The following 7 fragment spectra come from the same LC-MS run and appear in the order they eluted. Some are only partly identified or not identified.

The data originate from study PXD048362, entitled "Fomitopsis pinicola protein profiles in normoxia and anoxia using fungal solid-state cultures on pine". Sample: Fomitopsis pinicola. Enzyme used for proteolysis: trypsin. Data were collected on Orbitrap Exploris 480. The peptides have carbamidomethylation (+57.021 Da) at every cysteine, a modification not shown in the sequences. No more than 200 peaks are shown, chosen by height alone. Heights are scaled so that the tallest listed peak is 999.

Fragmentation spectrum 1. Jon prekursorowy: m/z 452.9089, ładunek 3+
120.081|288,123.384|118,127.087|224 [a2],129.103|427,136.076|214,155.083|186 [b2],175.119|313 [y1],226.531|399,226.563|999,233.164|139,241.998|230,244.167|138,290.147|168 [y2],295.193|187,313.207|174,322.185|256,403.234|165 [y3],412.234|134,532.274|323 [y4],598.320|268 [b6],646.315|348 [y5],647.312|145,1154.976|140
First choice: GPSKDILNEIDR
Estimated confidence: 0.99
Molecular formula: C57H97N17O21 | Theoretical neutral mass: 1355.7045 Da | Error: +0.3 ppm | Bonds covered: 7 of 11 | Precursor neutral mass: 1355.705 Da

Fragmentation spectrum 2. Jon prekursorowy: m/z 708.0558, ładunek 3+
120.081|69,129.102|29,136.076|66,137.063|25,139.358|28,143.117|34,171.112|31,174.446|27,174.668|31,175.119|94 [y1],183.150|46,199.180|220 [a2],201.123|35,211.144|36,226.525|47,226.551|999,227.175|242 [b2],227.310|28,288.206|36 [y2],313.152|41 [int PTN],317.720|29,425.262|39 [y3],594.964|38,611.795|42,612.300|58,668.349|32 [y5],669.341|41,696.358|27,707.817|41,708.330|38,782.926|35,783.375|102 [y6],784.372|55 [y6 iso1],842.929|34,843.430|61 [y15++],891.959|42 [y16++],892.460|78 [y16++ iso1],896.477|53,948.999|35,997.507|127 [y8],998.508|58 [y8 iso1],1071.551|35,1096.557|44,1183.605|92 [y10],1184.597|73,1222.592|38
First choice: LILPTNSSLSVTLDQDHLR
Estimated confidence: 0.99
Molecular formula: C92H156N26O31 | Theoretical neutral mass: 2121.1430 Da | Error: +1.2 ppm | Bonds covered: 10 of 18 | Precursor neutral mass: 2121.146 Da

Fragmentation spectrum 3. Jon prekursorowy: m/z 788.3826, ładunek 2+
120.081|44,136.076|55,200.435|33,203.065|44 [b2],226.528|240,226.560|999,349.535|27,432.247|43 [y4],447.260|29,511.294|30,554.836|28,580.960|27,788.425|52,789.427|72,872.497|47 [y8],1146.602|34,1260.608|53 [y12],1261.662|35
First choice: DSIDADSPIMVIGDK
Estimated confidence: 0.90
Molecular formula: C66H110N16O26S | Theoretical neutral mass: 1574.7498 Da | Error: +0.5 ppm | Bonds covered: 4 of 14 | Precursor neutral mass: 1574.751 Da

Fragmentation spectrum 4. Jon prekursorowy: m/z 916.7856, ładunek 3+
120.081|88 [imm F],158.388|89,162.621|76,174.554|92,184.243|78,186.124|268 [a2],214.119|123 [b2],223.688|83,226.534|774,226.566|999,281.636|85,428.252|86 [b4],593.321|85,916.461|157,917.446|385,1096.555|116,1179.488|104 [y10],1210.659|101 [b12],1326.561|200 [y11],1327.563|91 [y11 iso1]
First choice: NVTLELGGKSPNVIFDDCDLDEAVK
Estimated confidence: 0.60
Precursor neutral mass: 2747.335 Da

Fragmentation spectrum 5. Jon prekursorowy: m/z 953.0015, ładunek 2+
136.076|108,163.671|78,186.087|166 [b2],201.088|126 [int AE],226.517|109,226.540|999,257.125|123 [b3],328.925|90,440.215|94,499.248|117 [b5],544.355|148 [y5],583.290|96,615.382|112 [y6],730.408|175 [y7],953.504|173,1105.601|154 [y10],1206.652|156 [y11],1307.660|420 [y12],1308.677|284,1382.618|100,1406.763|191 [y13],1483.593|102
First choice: GQAELVTTFEVDANGLLK
Estimated confidence: 0.99
Molecular formula: C84H137N21O29 | Theoretical neutral mass: 1903.9891 Da | Error: -0.3 ppm | Bonds covered: 9 of 17 | Precursor neutral mass: 1903.988 Da

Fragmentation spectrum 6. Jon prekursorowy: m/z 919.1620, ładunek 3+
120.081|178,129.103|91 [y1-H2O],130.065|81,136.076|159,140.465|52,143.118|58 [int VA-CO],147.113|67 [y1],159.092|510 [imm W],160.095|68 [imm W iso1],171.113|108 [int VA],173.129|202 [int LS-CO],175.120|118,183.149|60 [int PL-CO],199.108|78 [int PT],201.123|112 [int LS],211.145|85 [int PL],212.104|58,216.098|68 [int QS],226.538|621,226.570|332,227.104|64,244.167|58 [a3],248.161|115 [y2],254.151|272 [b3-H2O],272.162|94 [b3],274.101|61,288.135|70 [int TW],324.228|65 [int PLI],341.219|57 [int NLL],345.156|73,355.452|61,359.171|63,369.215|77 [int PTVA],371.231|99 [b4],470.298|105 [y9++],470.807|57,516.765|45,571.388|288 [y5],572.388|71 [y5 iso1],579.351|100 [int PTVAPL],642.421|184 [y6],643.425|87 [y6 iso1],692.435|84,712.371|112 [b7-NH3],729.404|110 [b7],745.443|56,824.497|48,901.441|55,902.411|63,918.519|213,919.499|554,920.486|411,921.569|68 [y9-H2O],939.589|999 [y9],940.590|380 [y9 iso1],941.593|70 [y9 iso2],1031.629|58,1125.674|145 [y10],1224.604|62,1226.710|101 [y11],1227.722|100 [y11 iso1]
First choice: GTIVMNLLSDAAQSQTWPTVAPLITK
Estimated confidence: 0.90
Molecular formula: C123H203N31O38S | Theoretical neutral mass: 2754.4626 Da | Error: +0.6 ppm | Bonds covered: 10 of 25 | Precursor neutral mass: 2754.464 Da

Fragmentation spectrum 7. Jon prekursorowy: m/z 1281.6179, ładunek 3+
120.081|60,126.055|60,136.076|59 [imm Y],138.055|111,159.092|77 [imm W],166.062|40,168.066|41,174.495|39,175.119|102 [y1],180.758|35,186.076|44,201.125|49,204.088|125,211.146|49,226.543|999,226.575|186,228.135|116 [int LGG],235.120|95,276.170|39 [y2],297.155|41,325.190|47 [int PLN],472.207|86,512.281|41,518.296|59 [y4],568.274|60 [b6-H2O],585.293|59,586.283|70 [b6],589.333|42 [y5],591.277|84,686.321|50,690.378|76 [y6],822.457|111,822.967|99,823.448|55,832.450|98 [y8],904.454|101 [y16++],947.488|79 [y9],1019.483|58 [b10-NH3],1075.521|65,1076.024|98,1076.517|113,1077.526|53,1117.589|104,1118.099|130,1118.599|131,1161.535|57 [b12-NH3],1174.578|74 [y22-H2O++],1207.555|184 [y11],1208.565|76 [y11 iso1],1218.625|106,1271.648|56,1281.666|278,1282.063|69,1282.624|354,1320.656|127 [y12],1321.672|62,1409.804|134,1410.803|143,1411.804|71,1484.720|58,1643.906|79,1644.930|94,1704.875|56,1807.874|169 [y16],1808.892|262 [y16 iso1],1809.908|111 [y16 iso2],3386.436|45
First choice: ENVATALSYSAAWLGGNGCIPLNYLMEDAATAEITR
Estimated confidence: 0.90
Molecular formula: C167H260N44O56S2 | Theoretical neutral mass: 3841.8291 Da | Error: +0.7 ppm | Bonds covered: 11 of 35 | Precursor neutral mass: 3841.832 Da